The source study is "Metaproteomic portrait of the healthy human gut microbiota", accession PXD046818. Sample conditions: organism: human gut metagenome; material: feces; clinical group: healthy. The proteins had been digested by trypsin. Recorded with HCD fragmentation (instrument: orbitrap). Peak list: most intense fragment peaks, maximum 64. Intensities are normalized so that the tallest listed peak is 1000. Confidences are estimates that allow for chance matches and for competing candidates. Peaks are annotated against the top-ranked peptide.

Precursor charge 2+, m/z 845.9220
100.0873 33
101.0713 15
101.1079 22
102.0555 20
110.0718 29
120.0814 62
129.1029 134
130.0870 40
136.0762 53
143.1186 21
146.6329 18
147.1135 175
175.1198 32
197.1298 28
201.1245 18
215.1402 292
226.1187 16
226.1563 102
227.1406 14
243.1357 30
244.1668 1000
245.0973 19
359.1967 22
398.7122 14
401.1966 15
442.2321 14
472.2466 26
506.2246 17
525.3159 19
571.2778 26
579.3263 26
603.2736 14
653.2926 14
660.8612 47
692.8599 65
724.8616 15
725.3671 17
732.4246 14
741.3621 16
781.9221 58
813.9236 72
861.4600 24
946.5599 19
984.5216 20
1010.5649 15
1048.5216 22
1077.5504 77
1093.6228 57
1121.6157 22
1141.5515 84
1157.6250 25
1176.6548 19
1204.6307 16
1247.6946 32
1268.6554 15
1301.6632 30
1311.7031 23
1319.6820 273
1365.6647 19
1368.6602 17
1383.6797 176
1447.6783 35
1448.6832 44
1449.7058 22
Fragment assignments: y_1 +K 147.1135, y_2 +P 244.1668, y_3 +D 359.1967, y_4 +M[Oxidation] 506.2246, y_5 +F 653.2926, y_9 1048.5216, y_10 +R 1204.6307, y_12 +PM[Oxidation] 1448.6832, y_12++ 724.8616, b_2 +EI 243.1357, b_12 1447.6783, y_1-H2O 129.1029, y_1-NH3 130.0870, y_2-H2O 226.1563, y_2-NH3 227.1406, y_4-CH4SO 442.2321, y_9-CH4SO 984.5216, y_12-CH4SO++ 692.8599, b_5-CH4SO 579.3263, b_8-CH4SO 861.4600, b_10-CH4SO 1121.6157, b_11-CH4SO 1268.6554, b_12-CH4SO 1383.6797, a_1 102.0555, a_2 215.1402, prec-CH4SO++ 813.9236, internal PM[Oxidation] 245.0973, internal PM[Oxidation]R 401.1966, Imm-Q 101.0713, Imm-K 101.1079, Imm-F 120.0814, y_12++ isotope 725.3671
Proposed sequence: EIPM[Oxidation]RPGQLFM[Oxidation]DPK
Estimated probability: 0.99
Calculated monoisotopic mass: 1689.8218 Da; Error: +4.5 ppm; Bond coverage: 8 of 13; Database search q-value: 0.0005; Observed mass: 1689.829 Da; Residues whose order the peaks leave open: E1-I2, P3-M4, P6-L9